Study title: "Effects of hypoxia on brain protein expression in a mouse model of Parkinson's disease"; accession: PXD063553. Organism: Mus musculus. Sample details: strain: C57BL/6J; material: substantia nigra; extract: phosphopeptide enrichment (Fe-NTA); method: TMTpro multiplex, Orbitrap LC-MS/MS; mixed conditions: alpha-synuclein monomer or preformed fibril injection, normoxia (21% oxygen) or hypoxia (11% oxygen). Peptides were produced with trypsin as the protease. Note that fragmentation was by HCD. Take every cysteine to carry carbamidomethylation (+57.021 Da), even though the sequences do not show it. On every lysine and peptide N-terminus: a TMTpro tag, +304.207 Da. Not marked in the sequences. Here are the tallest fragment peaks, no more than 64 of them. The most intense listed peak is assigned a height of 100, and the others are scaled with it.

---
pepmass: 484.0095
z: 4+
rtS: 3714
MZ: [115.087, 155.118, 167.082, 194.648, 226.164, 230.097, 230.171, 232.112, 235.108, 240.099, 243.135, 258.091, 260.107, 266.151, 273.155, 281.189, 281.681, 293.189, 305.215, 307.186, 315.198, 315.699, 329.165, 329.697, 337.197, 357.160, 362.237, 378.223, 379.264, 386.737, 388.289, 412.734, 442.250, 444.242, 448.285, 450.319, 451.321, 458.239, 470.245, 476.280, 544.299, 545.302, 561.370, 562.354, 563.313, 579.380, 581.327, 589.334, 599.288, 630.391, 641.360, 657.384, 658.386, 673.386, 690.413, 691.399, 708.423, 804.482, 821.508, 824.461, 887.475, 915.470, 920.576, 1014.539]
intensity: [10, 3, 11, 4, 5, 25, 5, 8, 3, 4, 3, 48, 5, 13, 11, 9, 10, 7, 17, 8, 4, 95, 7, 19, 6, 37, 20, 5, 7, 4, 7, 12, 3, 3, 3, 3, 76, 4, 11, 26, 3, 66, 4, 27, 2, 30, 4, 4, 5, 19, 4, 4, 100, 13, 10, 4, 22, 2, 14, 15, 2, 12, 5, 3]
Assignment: GNS[+79.9663]LPCVLEQK
Est. probability: 99%
PTMs: phosphorylation on S3
Formula: C68[13C]14H140N17[15N]4O27PS
Explained intensity: 64%
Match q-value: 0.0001
From protein: Dematin (Dmtn, Q9WV69)
Residues: 331-341
Residues the ladder does not order: S3-L4, P5-C6
What each peak is: [(451.321, "y1"), (226.164, "y1^2+"), (579.380, "y2"), (708.423, "y3"), (821.508, "y4"), (920.576, "y5"), (589.334, "y7^2+"), (362.237, "b1"), (476.280, "b2"), (561.370, "y2-H2O"), (562.354, "y2-NH3"), (281.681, "y2-NH3^2+"), (690.413, "y3-H2O"), (691.399, "y3-NH3"), (804.482, "y4-NH3"), (545.302, "b3-H3PO4"), (658.386, "b4-H3PO4"), (915.470, "b6-H3PO4"), (1014.539, "b7-H3PO4"), (448.285, "a2"), (230.097, "internal PC-CO"), (232.112, "internal CV-CO"), (243.135, "internal LE"), (258.091, "internal PC"), (260.107, "internal CV"), (357.160, "internal PCV"), (470.245, "internal LPCV"), (599.288, "internal PCVLE"), (305.215, "intact tag")]